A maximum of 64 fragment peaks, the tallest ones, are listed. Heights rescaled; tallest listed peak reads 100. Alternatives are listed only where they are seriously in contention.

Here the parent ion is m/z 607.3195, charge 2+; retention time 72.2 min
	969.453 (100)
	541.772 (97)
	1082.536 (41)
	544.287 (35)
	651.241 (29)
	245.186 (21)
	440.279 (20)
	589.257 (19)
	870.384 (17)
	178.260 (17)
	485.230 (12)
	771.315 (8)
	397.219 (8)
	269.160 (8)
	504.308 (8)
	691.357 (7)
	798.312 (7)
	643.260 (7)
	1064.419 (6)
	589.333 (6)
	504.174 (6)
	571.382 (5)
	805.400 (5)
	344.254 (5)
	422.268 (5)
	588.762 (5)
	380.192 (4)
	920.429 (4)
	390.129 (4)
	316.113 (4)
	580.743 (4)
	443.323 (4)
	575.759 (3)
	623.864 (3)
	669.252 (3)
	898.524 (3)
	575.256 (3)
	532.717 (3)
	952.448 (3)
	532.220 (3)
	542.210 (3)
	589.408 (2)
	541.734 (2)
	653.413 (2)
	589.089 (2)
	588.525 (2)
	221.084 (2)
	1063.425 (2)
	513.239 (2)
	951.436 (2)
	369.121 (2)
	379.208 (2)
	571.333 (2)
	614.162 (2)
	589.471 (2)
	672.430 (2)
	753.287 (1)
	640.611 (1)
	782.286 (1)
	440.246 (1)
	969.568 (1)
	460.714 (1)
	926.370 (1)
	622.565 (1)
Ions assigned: 969.453 = b9; 1082.536 = b10; 245.186 = y2; 870.384 = b8; 771.315 = b7; 643.260 = b6; 571.382 = y5; 344.254 = y3; 316.113 = b3; 443.323 = y4; 898.524 = y8; 542.210 = b5; 951.436 = b9-H2O; 672.430 = y6
Assignment: AEDPETQVVLI
Conf.: confident
Intensity explained: 37% | Backbone bonds with an ion: 7 of 10 | Protein's organism: Homo sapiens | Precursor neutral mass: 1212.624 Da | Order taken from the database: A1-D3, P4-E5
Apparently also in the isolation window: EYDNFFQHL, charge 2, m/z 606.77; its peaks: 269.160 = y2; 397.219 = y3; 544.287 = y4; 669.252 = b5; 691.357 = y5; 805.400 = y6; 920.429 = y7

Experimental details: The sample material stems from Homo sapiens. Experimental condition: material: brain tumor tissue; clinical group: medulloblastoma; extract: HLA class I immunoprecipitation (W6/32). Protease digestion: not performed. Precursors were fragmented using CID; instrument: Orbitrap Fusion Lumos.